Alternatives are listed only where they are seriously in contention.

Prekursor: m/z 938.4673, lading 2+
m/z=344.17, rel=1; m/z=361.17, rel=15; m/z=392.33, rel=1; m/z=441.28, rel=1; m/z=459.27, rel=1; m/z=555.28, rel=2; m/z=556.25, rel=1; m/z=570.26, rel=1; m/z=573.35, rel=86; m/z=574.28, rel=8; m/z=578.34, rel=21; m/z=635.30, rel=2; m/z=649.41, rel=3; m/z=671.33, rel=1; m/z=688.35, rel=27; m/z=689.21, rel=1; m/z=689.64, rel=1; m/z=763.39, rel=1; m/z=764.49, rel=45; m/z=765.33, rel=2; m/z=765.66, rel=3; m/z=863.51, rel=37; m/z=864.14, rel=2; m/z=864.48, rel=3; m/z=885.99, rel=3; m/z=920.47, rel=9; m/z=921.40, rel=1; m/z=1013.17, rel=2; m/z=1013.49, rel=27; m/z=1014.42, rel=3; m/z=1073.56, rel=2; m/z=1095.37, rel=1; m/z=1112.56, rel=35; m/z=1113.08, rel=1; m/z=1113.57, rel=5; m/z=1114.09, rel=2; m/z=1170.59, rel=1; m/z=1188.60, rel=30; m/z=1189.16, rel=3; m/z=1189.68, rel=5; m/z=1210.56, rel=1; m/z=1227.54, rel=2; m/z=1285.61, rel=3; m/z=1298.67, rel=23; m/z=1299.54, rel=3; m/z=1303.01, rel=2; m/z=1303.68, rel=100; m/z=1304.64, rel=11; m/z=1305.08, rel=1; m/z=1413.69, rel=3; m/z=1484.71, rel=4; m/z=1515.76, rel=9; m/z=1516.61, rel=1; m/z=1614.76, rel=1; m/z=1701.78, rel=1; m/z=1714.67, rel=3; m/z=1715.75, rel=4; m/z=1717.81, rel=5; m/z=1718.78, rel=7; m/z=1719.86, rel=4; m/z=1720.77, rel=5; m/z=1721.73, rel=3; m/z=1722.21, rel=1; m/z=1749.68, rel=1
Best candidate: (tmtpro)-SADADVPLDDPDVSR, probability 0.99
Theoretical neutral mass: 1874.9182 Da | Explained intensity: 84% | Bonds covered: 10 of 14 | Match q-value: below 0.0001 | Protein: FHA domain-containing protein (KY5_3135, A0A291Q9K2) | Residues: 131-145 | Organism: Streptomyces formicae | Measured neutral mass: 1874.920 Da | Residues whose order the peaks leave open: P7-L8, P11-D12, V13-R15
Explained peaks: 361.17 y3, 555.28 y5-H2O, 573.35 y5, 574.28 y5 iso1, 578.34 b3, 649.41 b4, 688.35 y6, 689.21 y6 iso1, 764.49 b5, 765.33 b5 iso1, 863.51 b6, 1013.49 y9, 1014.42 y9 iso1, 1073.56 b8, 1112.56 y10, 1170.59 b9-H2O, 1188.60 b9, 1285.61 b10-H2O, 1298.67 y12, 1299.54 y12 iso1, 1303.68 b10, 1304.64 b10 iso1, 1413.69 y13, 1484.71 y14, 1515.76 b12, 1516.61 b12 iso1

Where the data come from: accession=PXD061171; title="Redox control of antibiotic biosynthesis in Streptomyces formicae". Species sampled: Streptomyces formicae. Conditions of this sample: material: whole-cell biomass; medium: SFM agar; time: 5 days growth. Digestion was done with trypsin. Note that the data were acquired on Orbitrap Eclipse with CID fragmentation. Fragment m/z values are accurate only to about 0.5.